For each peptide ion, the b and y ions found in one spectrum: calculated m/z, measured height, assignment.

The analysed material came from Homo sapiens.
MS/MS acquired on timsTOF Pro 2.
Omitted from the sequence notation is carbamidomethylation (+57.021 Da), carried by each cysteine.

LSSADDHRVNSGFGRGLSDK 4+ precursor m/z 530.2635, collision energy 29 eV
349.172 60 y3
474.219 90 b5
512.265 34 y10²⁺
519.277 91 y5
548.263 99 b10²⁺
589.246 86 b6
618.820 77 y12²⁺
696.871 95 y13²⁺
765.400 100 y14²⁺
822.914 79 y15²⁺
879.468 67 y8
880.427 68 y16²⁺
915.946 8 y17²⁺
936.490 80 y9
959.462 83 y18²⁺
1023.522 58 y10
1095.518 48 b10

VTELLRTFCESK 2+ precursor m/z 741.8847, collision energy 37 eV
201.123 98 b2
523.218 88 y4
556.334 87 b5
712.435 88 b6
771.334 67 y6
813.483 94 b7
927.435 93 y7
960.551 48 b8
1040.519 37 y8
1120.582 100 b9
1153.603 54 y9
1249.625 9 b10
1282.646 27 y10
1336.657 32 b11
1383.694 49 y11

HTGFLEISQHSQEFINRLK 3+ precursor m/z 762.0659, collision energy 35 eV
239.114 75 b2
416.298 61 y3
443.204 89 b4
556.288 51 b5
575.786 93 b10²⁺
636.346 65 y10²⁺
643.425 73 y5
683.331 82 b12²⁺
685.330 38 b6
747.852 78 b13²⁺
790.493 27 y6
798.414 50 b7
885.446 39 b8
919.536 45 y7
921.497 20 y15²⁺
995.031 75 y16²⁺
1013.505 14 b9
1023.542 100 y17²⁺
1047.595 40 y8
1069.542 45 b18²⁺
1074.066 82 y18²⁺
1134.627 17 y9
1150.564 35 b10
1237.596 30 b11
1271.686 23 y10

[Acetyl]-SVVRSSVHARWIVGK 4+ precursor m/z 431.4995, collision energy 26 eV
303.203 71 y3
483.785 79 y8²⁺
484.288 78 b4
576.835 23 y10²⁺
654.352 52 b11²⁺
658.352 64 b6
710.894 100 b12²⁺
757.420 56 b7
829.504 65 y7
966.563 37 y8

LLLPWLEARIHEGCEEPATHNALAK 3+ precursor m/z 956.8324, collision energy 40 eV
227.175 74 b2
461.759 81 y9²⁺
516.314 52 y5
526.280 100 y10²⁺
670.817 5 y12²⁺
671.903 26 b11²⁺
699.328 65 y13²⁺
763.849 50 y14²⁺
865.518 22 b7
888.920 55 y16²⁺
922.510 33 y9
966.971 34 y17²⁺
973.993 63 b16²⁺
1002.489 21 y18²⁺
1022.520 33 b17²⁺
1051.553 30 y10
1058.038 76 b18²⁺
1216.592 49 y21²⁺
1234.113 39 b21²⁺
1265.119 35 y22²⁺
1269.632 46 b22²⁺
1321.661 63 y23²⁺
1342.799 35 b11

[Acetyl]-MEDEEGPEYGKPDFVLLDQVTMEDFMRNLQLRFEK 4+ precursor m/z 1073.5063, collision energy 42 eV
418.128 56 b3
547.170 100 b4
676.213 47 b5
733.234 45 b6
820.468 63 y6
833.833 48 b14²⁺
939.909 63 b16²⁺
959.330 28 b8
979.485 40 y15²⁺
996.451 62 b17²⁺
1029.019 37 y16²⁺
1093.048 35 y17²⁺
1117.994 28 b19²⁺
1122.393 41 b9
1150.562 42 y18²⁺
1167.528 36 b20²⁺
1179.415 34 b10
1207.104 40 y19²⁺
1263.646 70 y20²⁺
1307.510 31 b11
1313.180 61 y21²⁺
1386.714 41 y22²⁺
1519.589 26 b13
1666.658 14 b14

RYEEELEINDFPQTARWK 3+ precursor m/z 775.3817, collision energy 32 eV
443.748 76 y7²⁺
489.293 41 y3
517.283 70 y8²⁺
578.257 81 b4
631.817 75 y10²⁺
646.294 100 b10²⁺
661.378 35 y5
688.359 94 y11²⁺
707.299 85 b5
789.437 59 y6
886.489 42 y7
949.426 39 b7
996.477 69 b16²⁺
1033.558 19 y8
1062.510 37 b8
1262.628 37 y10
1291.580 59 b10
1438.649 53 b11

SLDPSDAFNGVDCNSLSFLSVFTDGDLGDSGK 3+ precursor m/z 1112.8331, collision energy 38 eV
576.299 90 y6
615.262 83 b6
686.299 67 b7
691.326 89 y7
705.841 57 y14²⁺
748.347 94 y8
833.368 53 b8
863.374 100 y9
879.433 87 y17²⁺
947.411 69 b9
964.422 99 y10
1103.500 70 b11
1111.490 66 y11
1117.500 47 y21²⁺
1195.544 38 y23²⁺
1210.559 57 y12
1218.527 87 b12
1252.566 77 y24²⁺
1297.591 88 y13
1410.675 58 y14
1511.175 14 y29²⁺
1557.743 42 y15
1644.775 35 y16

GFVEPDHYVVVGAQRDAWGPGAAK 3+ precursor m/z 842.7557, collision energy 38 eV
304.166 97 b3
433.208 46 b4
443.261 61 y5
500.283 14 y6
614.315 17 y12²⁺
642.826 85 y13²⁺
692.360 67 y14²⁺
757.399 7 y8
782.347 46 b7
941.490 46 y18²⁺
945.410 31 b8
999.003 36 y19²⁺
1013.992 38 b18²⁺
1028.527 22 y10
1042.503 51 b19²⁺
1047.529 100 y20²⁺
1091.029 34 b20²⁺
1112.051 41 y21²⁺
1119.540 66 b21²⁺
1161.585 39 y22²⁺
1190.577 38 b23²⁺
1242.615 5 b11
1284.644 25 y13
1383.713 24 y14

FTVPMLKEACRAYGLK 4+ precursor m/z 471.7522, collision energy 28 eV
260.197 50 y2
317.218 23 y3
534.269 47 y9²⁺
551.319 27 y5
598.316 53 y10²⁺
654.858 40 y11²⁺
720.379 85 y12²⁺
768.905 100 y13²⁺
867.451 21 y7
938.488 48 y8
1067.530 24 y9
1195.625 28 y10

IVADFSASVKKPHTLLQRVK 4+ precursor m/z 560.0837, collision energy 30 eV
213.160 29 b2
284.197 19 b3
378.758 4 y6²⁺
399.224 35 b4
429.282 18 y7²⁺
497.811 17 y8²⁺
530.341 29 y4
546.338 30 y9²⁺
610.385 10 y10²⁺
633.324 18 b6
643.425 9 y5
674.433 27 y11²⁺
690.885 6 b13²⁺
723.967 23 y12²⁺
756.509 26 y6
767.483 38 y13²⁺
797.951 20 b15²⁺
803.002 39 y14²⁺
846.518 100 y15²⁺
857.557 9 y7
890.462 10 b9
920.052 17 y16²⁺
977.565 11 y17²⁺
994.616 21 y8
1013.084 27 y18²⁺
1091.668 13 y9
1219.763 8 y10

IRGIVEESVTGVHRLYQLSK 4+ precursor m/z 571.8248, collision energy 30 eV
327.214 13 b3
347.229 14 y3
376.221 20 y6²⁺
399.229 11 b7²⁺
440.298 17 b4
442.745 18 b8²⁺
475.287 12 y4
522.801 20 y8²⁺
539.366 15 b5
542.803 12 b10²⁺
571.314 19 b11²⁺
572.335 26 y9²⁺
600.846 70 y10²⁺
638.351 14 y5
651.370 100 y11²⁺
668.409 30 b6
700.904 36 y12²⁺
744.420 24 y13²⁺
751.435 10 y6
767.428 17 b14²⁺
797.452 14 b7
808.941 13 y14²⁺
873.463 10 y15²⁺
884.484 33 b8
907.536 15 y7
969.531 10 b17²⁺
983.552 8 b9
1044.595 10 y8
1069.589 10 b19²⁺
1084.600 8 b10
1143.663 3 y9
1200.685 5 y10

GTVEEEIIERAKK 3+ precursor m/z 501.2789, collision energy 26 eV
493.803 100 y8²⁺
558.325 86 y9²⁺
622.846 61 y10²⁺
631.389 51 y5
672.380 78 y11²⁺
744.473 91 y6
857.557 39 y7
986.599 24 y8
1115.642 29 y9

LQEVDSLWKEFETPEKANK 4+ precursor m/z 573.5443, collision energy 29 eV
242.150 37 b2
261.156 16 y2
332.193 13 y3
343.695 37 y6²⁺
460.288 14 y4
470.261 40 b4
532.275 36 y9²⁺
550.293 38 b9²⁺
589.330 25 y5
596.796 34 y10²⁺
660.843 30 y11²⁺
672.320 22 b6
686.383 100 y6
752.870 33 b12²⁺
753.883 42 y12²⁺
785.404 36 b7
787.431 20 y7
803.393 27 b13²⁺
810.425 30 y13²⁺
853.941 34 y14²⁺
911.455 38 y15²⁺
916.441 31 b15²⁺
916.473 21 y8
960.989 31 y16²⁺
1025.510 33 y17²⁺
1063.542 23 y9
1192.584 22 y10
1320.679 20 y11